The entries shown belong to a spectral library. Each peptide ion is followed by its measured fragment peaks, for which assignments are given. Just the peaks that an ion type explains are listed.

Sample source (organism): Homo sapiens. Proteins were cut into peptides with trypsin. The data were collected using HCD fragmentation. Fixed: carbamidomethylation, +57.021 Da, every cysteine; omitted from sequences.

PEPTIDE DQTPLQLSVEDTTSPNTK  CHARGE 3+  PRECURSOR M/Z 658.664
129.10|5 "y1-H2O"
130.09|5 "y1-NH3"
147.11|5 "y1"
159.11|18 "int(SV-CO)"
167.08|5 "int(SP-H2O)"
183.15|19 "int(PL-CO)"
185.09|6 "int(SP)"
187.11|14 "int(SV)"
201.12|12 "int(LS)"
211.14|7 "int(PL)"
212.10|13 "int(PN)"
217.08|4 "int(DT)"
226.08|13 "b2-H2O"
227.07|41 "b2-NH3"
244.09|64 "b2"
248.16|16 "y2"
299.14|13 "int(SPN)"
312.19|4 "int(TPL)"
313.15|13 "int(PNT)"
328.12|16 "b3-NH3"
339.20|60 "int(PLQ)"
344.15|4 "int(VED)"
345.14|26 "b3"
362.20|5 "y3"
441.25|12 "y4-H2O"
442.24|6 "y4-NH3"
452.29|16 "int(PLQL)"
459.26|100 "y4"
528.28|6 "y5-H2O"
537.27|6 "b5-H2O"
546.29|59 "y5"
637.32|4 "y12-H2O^2+"
647.34|39 "y6"
665.33|15 "b6-H2O"
666.32|13 "b6-NH3"
683.34|13 "b6"
748.39|29 "y7"
778.41|6 "b7-H2O"
796.43|6 "b7"
845.41|11 "y8-H2O"
863.42|34 "y8"
865.44|15 "b8-H2O"
974.45|17 "y9-H2O"
992.46|30 "y9"
1091.53|6 "y10"
1093.56|5 "b10-H2O"
1178.57|11 "y11"
Conf.: 98%

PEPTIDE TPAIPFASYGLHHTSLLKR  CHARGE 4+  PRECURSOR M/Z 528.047
110.07|51 "imm(H)"
120.08|100 "imm(F)"
136.08|81 "imm(Y)"
141.10|11 "int(PA-CO)"
159.08|8 "int(AS)"
169.10|31 "int(PA)"
171.11|21 "a2"
173.13|11 "int(SL-CO)"
175.12|51 "y1"
199.11|20 "b2"
199.18|19 "int(LL-CO)"
201.12|10 "int(SL)"
217.13|25 "int(PF-CO)"
227.17|8 "int(LL)"
245.13|17 "int(PF)"
270.14|44 "b3"
282.18|14 "int(PAI)"
308.17|7 "int(GLH)"
316.16|9 "int(PFA)"
355.23|14 "a4"
383.23|26 "b4"
427.76|12 "y7^2+"
462.27|8 "b5-H2O"
480.28|13 "b5"
487.29|8 "y8-H2O^2+"
496.29|24 "y8^2+"
572.34|7 "y10-H2O^2+"
576.32|21 "y15^3+"
581.35|29 "y10^2+"
616.42|8 "y5"
627.35|14 "b6"
662.88|23 "y11^2+"
706.39|37 "y12^2+"
717.47|20 "y6"
732.91|11 "y13-H2O^2+"
741.91|31 "y13^2+"
815.45|13 "y14^2+"
854.52|31 "y7"
991.57|8 "y8"
Conf.: 99%

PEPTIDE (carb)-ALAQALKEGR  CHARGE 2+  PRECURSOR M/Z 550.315
84.05|19 "imm(E-H2O)"
84.08|15 "imm(K-NH3)"
86.10|100 "imm(L/I)"
87.06|6 "a1"
101.07|23 "imm(Q)"
102.06|9 "imm(E)"
115.05|11 "b1"
157.13|15 "int(LA-CO)"
175.12|20 "y1"
185.13|13 "int(LA)"
200.10|8 "int(AQ)"
200.14|11 "a2"
228.13|49 "b2"
232.14|18 "y2"
271.14|3 "int(AQA)"
299.17|17 "b3"
301.69|3 "y5^2+"
313.19|6 "int(LAQ)"
361.18|15 "y3"
384.22|3 "int(LAQA)"
392.23|7 "y7-H2O^2+"
392.72|13 "y7-NH3^2+"
401.23|6 "y7^2+"
436.75|11 "y8^2+"
489.28|24 "y4"
493.29|9 "y9^2+"
541.80|3 "precursor-NH3^2+"
602.36|23 "y5"
673.40|31 "y6"
784.43|7 "y7-NH3"
801.46|16 "y7"
872.49|24 "y8"
Conf.: 99%

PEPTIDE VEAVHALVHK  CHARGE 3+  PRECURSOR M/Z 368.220
110.07|100 "imm(H)"
129.10|58 "y1-H2O"
130.09|28 "y1-NH3"
147.11|44 "y1"
173.09|8 "int(EA-CO)"
183.08|8 "int(EA-H2O)"
201.09|30 "int(EA)"
201.12|65 "a2"
209.10|15 "int(HA)"
229.12|30 "b2"
237.14|18 "int(VH)"
266.16|32 "y2-H2O"
284.17|34 "y2"
300.16|8 "b3"
308.17|23 "int(AVH)"
322.19|10 "int(HAL)"
352.72|76 "y6^2+"
379.21|7 "int(AVHA)"
383.24|12 "y3"
402.25|25 "y7^2+"
421.26|35 "int(VHAL)"
437.22|10 "int(EAVH)"
437.77|36 "y8^2+"
478.32|5 "y4-H2O"
493.29|64 "y9-H2O^2+"
496.33|20 "y4"
502.29|42 "y9^2+"
567.37|52 "y5"
702.40|16 "b7-H2O"
704.43|45 "y6"
720.41|24 "b7"
Conf.: 99%

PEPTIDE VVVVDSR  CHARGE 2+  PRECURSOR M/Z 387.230
171.15|65 "a2"
175.12|3 "y1"
199.14|30 "b2"
245.12|3 "y2-NH3"
262.15|66 "y2"
360.15|3 "y3-NH3"
377.18|6 "y3"
476.24|18 "y4"
575.31|100 "y5"
674.38|13 "y6"
Conf.: 99%